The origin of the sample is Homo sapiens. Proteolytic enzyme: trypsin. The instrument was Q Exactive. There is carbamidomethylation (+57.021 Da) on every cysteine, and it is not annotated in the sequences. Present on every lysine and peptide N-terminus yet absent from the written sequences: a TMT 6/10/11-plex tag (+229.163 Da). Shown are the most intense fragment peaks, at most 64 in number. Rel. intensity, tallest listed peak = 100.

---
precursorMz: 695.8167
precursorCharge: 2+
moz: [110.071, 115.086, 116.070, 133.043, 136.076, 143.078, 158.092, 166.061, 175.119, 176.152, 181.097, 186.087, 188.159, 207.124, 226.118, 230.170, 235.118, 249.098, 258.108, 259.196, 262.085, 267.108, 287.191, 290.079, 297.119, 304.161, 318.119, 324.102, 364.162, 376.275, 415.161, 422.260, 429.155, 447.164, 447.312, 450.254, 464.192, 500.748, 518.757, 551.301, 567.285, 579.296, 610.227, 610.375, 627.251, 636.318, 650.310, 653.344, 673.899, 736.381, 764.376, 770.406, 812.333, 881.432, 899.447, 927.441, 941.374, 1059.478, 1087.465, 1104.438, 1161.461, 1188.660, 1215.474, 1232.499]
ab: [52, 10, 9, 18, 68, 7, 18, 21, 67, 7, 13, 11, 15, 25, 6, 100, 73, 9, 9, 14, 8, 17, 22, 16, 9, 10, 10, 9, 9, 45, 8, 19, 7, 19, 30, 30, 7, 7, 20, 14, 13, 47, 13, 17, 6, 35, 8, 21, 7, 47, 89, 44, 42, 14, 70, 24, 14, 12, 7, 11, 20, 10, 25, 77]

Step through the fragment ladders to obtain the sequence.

The 2+ precursor ion, m/z 695.8167, has neutral mass 1389.619 Da.

y ladder (C-terminus first), start = water + proton (19.018):
y1 175.119: +156.101 = R
y2 304.161: +129.042 = E
y3 464.192: +160.031 = C(+57.02)
y4 627.251: +163.059 = Y
y6 812.333: +185.082 = maybe A + N, or G + Q; order not shown
y7 941.374: +129.041 = E
y8 1104.438: +163.064 = Y
Last y ion to whole peptide (MH+): 286.19 = G with the terminal +229.16

b ions read from the N-terminal end; the starting point is a proton (1.007):
b1 287.191: +286.184 = G with the terminal +229.16
b2 450.254: +163.063 = Y
b3 579.296: +129.042 = E
b4 636.318: +57.022 = G
b5 764.376: +128.058 = Q
b6 927.441: +163.065 = Y
b7 1087.465: +160.024 = C(+57.02)
The gap from the last b ion to the whole peptide (MH+, less water) is 285.15, which corresponds to maybe E + R, or V + W; order not shown

Matched peptide: GYEGQYCER. Calculated mass: 1389.619 Da.

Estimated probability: 0.99
Identified fragments: {"133.04": "immonium C(cam)", "136.08": "immonium Y", "158.09": "y1-NH3", "175.12": "y1", "230.17": "cleaved tag", "259.20": "a1", "287.19": "b1", "304.16": "y2", "422.26": "a2", "447.16": "y3-NH3", "450.25": "b2", "464.19": "y3", "551.30": "a3", "579.30": "b3", "610.23": "y4-NH3", "627.25": "y4", "636.32": "b4", "736.38": "a5", "764.38": "b5", "812.33": "y6", "899.45": "a6", "927.44": "b6", "941.37": "y7", "1059.48": "a7", "1087.47": "b7", "1104.44": "y8"}